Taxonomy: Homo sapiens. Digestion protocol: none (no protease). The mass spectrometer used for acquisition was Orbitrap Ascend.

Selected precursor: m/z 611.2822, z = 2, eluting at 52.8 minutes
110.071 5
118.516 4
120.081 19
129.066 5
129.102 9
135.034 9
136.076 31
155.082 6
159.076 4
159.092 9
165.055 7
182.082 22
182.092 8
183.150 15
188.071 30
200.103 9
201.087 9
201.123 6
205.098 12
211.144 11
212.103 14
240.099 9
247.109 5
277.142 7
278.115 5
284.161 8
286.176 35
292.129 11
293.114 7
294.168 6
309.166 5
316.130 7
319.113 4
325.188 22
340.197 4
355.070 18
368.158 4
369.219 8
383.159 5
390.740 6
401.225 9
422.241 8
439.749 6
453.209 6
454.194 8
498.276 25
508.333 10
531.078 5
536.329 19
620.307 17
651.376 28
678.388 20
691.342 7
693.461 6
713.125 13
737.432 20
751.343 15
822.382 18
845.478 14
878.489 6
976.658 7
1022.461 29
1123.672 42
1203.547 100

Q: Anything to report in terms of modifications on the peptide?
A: No, there is none to report.

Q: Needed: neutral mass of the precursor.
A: First m/z − 1.00728, then × 2: 1220.550 Da.

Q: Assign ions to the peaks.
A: 205.098 is y1 | 620.307 is y5 | 751.343 is y6 | 822.382 is y7 | 1022.461 is y9 | 200.103 is b2 | 316.130 is y2-H2O | 182.092 is b2-H2O | 383.159 is b4-NH3 | 453.209 is b5-H2O | 454.194 is b5-NH3 | 159.092 is imm(W)

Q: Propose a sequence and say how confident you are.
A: QAAEAMKGTEW
ID confidence: 0.99

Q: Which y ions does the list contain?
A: y1, y5, y6, y7 and y9.

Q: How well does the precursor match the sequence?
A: Referenced to the computed m/z of 611.2821, the error is +0.2 ppm.

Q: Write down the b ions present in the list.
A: b2.

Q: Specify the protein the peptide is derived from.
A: Talin-1 (TLN1, Q9Y490), residues 2285 to 2295; number of other genes with the same peptide: 1.